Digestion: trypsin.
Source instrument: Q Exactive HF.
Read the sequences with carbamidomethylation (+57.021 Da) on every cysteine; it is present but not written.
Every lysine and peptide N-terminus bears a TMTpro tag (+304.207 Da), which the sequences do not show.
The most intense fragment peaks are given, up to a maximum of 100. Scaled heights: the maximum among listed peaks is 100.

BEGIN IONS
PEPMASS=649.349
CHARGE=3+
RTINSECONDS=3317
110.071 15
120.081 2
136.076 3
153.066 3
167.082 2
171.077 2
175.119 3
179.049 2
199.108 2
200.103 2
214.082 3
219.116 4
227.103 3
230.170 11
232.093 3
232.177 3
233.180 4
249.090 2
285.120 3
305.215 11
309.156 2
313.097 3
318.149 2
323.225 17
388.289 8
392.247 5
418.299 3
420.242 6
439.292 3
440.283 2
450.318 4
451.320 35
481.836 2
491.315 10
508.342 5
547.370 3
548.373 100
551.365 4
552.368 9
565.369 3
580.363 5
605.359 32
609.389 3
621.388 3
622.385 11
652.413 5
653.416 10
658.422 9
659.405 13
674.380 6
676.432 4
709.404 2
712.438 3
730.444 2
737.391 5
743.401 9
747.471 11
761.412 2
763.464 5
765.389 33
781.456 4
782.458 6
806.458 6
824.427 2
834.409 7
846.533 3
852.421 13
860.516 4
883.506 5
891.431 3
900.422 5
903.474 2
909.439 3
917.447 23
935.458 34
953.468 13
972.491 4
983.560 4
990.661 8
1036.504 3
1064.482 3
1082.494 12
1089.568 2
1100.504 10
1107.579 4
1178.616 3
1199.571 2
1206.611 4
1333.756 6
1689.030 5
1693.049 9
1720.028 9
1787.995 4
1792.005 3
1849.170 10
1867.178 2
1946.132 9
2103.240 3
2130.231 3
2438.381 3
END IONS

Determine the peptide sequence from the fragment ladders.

The precursor appears at m/z 649.349 with charge 3+; its neutral mass is 1945.025 Da.

y series from the C-terminal end, starting value H2O + H+ (19.018):
y1 451.320: +432.302 = K(+304.21)
y2 548.373: +97.053 = P
y3 676.432: +128.059 = Q
y4 747.471: +71.039 = A
y5 846.533: +99.062 = V
Beyond the last y ion, up to the whole peptide (MH+): 1099.50 = residues left unassigned

b ladder from the N-terminus, baseline proton = 1.007:
b1 392.247: +391.240 = S with the terminal +304.21
b2 491.315: +99.068 = V
b3 605.359: +114.044 = N
b4 765.389: +160.030 = C(+57.02)
b5 852.421: +87.032 = S
b6 953.468: +101.047 = T
b7 1100.504: +147.036 = M(+15.99)
b8 1199.571: +99.067 = V

The matched sequence, SVNCSTM(+15.99)VAQPK, has a theoretical mass of 1945.026 Da.

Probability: 99%
Ion assignments:
200.103	internal-AQ
249.090	internal-TM(+15.99)
305.215	whole tag
318.149	internal-M(+15.99)VA
392.247	b1
451.320	y1
491.315	b2
548.373	y2
605.359	b3
658.422	y3-H2O
659.405	y3-NH3
676.432	y3
730.444	y4-NH3
737.391	a4
747.471	y4
765.389	b4
824.427	a5
834.409	b5-H2O
846.533	y5
852.421	b5
935.458	b6-H2O
953.468	b6
1036.504	b7-CH4SO
1082.494	b7-H2O
1100.504	b7
1199.571	b8
1206.611	b9-CH4SO